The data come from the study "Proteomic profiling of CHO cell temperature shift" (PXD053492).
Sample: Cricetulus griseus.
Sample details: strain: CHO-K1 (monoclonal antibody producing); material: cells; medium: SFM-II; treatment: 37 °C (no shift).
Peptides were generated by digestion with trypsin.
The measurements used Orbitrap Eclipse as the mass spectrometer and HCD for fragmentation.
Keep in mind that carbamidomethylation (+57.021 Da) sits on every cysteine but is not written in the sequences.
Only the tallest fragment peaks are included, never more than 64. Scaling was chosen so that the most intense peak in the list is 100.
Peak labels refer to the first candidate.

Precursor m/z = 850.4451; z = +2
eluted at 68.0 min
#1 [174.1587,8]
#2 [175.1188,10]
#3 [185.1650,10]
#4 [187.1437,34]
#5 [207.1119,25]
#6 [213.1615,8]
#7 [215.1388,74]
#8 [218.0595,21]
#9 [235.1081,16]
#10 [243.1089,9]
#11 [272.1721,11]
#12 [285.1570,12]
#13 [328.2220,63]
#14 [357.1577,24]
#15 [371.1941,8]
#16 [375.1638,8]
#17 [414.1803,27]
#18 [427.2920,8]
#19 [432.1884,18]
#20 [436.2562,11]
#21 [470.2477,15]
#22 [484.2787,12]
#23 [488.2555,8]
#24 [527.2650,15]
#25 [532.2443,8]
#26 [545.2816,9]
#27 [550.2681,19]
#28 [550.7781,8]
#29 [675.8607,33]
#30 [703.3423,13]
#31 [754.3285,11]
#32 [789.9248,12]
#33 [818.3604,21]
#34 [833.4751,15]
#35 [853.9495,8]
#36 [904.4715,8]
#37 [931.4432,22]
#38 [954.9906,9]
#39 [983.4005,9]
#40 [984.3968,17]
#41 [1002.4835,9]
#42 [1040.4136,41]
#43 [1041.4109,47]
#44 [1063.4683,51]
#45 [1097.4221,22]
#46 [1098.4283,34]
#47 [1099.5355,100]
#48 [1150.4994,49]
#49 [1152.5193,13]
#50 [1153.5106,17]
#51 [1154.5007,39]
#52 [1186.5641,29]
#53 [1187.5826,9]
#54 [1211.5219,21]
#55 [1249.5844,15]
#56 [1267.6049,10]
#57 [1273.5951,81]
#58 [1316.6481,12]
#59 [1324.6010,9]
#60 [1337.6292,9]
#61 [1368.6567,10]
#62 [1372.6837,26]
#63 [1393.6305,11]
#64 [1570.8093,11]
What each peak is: y(6) = 703.34, y(7) = 818.36, y(8) = 931.44, y(9) = 1002.48, y(10) = 1099.54, y(10)++ = 550.27, y(11) = 1186.56, y(12) = 1273.60, y(13) = 1372.68, b(2) = 215.14, b(3) = 328.22, b(4) = 427.29, a(2) = 187.14, int. VSSP = 371.19
Best match: TLLVSSPAIDNNEAQK [confident]
PTMs: none
Monoisotopic mass: 1698.8788 Da
Intensity explained: 37%
Bonds covered: 9 of 15
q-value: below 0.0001